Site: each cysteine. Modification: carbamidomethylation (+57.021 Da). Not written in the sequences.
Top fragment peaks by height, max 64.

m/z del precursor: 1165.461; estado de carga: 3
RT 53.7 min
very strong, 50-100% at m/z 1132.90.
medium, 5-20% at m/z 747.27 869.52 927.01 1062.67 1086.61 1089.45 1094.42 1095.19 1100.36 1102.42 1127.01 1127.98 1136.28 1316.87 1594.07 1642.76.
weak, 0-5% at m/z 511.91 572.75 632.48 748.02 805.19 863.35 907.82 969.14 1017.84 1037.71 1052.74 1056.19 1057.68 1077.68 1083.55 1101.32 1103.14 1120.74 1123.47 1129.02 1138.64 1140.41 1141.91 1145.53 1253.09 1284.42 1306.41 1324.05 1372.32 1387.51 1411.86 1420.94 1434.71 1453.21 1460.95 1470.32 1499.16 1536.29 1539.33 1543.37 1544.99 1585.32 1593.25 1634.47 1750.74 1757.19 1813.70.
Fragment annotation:
632.48,y5+
907.82,y7+
511.91,y8++
747.27,y13++
805.19,y14++
869.52,y15++
927.01,y16++
1316.87,y22++
1470.32,y24++
1123.47,b20-H3PO4++
1594.07,y26++ or y27-H3PO4++
1642.76,b13+ or y27++
1132.90,prec-H3PO4+++
Top hit: LPPTFFCGVCS(ph)DT(ph)DEDNGNGEDFQSELRK 75%

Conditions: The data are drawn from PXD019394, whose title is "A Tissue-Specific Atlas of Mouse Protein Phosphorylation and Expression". The sample analysed here came from Mus musculus. Sample conditions: run type: fraction series; material: testis; extract: phosphopeptides, SCX-IMAC enrichment; fraction: 5. enzyme=trypsin. Fragmentation was carried out by CID, with LTQ Orbitrap as the instrument. Fragment m/z values are accurate only to about 0.5.